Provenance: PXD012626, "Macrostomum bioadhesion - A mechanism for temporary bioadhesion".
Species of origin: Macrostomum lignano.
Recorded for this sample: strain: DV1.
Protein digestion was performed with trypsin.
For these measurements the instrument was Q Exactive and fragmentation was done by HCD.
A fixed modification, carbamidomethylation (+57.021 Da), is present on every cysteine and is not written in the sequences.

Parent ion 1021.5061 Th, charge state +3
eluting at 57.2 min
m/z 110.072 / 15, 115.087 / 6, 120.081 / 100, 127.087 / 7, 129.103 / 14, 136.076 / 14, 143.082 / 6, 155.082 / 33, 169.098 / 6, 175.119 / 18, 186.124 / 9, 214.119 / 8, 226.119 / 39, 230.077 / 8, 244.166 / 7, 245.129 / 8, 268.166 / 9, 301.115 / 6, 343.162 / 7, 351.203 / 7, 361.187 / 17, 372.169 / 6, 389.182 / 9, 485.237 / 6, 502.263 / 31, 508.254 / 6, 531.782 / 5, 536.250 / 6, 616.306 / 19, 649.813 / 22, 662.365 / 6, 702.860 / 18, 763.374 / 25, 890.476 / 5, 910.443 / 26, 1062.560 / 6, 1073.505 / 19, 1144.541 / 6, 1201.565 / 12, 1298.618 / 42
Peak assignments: y1 +R = 175.12, y4 +PTE = 502.26, y5 +N = 616.31, y6 +F = 763.37, y7 +F = 910.44, y8 +Y = 1073.51, y9 +A = 1144.54, y10 +G = 1201.57, y11 +P = 1298.62, y11^2 = 649.81, b2 +AA = 143.08, y4-17 = 485.24, a2 = 115.09, int PG-28 = 127.09, int PG = 155.08, int AP = 169.10, int APG = 226.12, int ND = 230.08, int FP = 245.13, int PGL = 268.17, int NDA = 301.12, int LND = 343.16, int PGAY = 389.18, int PGAYF = 536.25, H immonium = 110.07, F immonium = 120.08, Y immonium = 136.08
Best match: AAFPGLTVGHLDTALNDAPGAYFFNPTER
Confidence in the match: 90%
Next best: none close
Chemical formula: C140H204N36O42; Calculated mass: 3061.4934 Da; Precursor mass error: +1.0 ppm; Explained intensity: 82%; Cleavages seen: 10 of 28; Precursor neutral mass: 3061.496 Da